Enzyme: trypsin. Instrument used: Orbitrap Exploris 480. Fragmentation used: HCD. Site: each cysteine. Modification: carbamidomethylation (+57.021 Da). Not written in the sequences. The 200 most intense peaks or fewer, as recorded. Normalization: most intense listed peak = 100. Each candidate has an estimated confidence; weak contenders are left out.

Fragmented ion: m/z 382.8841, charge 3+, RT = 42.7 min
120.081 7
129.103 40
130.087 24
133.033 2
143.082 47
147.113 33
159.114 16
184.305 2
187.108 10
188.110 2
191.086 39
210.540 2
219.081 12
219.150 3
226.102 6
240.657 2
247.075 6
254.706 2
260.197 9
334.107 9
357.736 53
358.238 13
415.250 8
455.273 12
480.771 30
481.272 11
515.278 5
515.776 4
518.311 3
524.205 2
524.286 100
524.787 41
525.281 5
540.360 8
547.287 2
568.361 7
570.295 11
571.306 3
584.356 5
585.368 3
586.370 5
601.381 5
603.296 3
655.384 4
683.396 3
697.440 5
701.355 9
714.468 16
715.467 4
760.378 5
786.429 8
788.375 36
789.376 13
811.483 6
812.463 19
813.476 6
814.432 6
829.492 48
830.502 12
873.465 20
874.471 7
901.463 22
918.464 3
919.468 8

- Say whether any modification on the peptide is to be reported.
  The answer is no.

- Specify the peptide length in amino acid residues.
  10 amino acid residues.

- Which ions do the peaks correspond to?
  - 147.113: y(1) +K
- 260.197: y(2) +L
- 601.381: y(5) +RAN
- 714.468: y(6) +L
- 357.736: y(6) 2+
- 829.492: y(7) +D
- 415.250: y(7) 2+
- 480.771: y(8) 2+ +M
- 524.286: y(9) 2+ +S
- 187.108: b(2) +VS
- 129.103: y(1)-H2O
- 130.087: y(1)-NH3
- 584.356: y(5)-NH3
- 697.440: y(6)-NH3
- 811.483: y(7)-H2O
- 812.463: y(7)-NH3
- 515.278: y(9)-H2O 2+
- 159.114: a(2)
- 191.086: internal SM-CO
- 219.081: internal SM
- 247.075: internal MD
- 334.107: internal SMD
- 455.273: internal LRAN
- 188.110: b(2) 13C
- 358.238: y(6) 2+ 13C
- 481.272: y(8) 2+ 13C
- 515.776: y(9)-H2O 2+ 13C
- 524.787: y(9) 2+ 13C
- 715.467: y(6) 13C
- 830.502: y(7) 13C

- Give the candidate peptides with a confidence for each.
  1) VSMDLRANLK (prob. 0.99)

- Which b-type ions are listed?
  b2.

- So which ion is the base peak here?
  The ion y(9) 2+ gives the peak at m/z 524.286; it corresponds to the last 9 residues (SMDLRANLK), charge 2+.

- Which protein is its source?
  Troponin I, cardiac muscle (TNNI3, H9GP12, Anolis carolinensis), residues 199 to 208; number of other genes with the same peptide: 3.

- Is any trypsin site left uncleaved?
  Number missed: 1, directly after R6.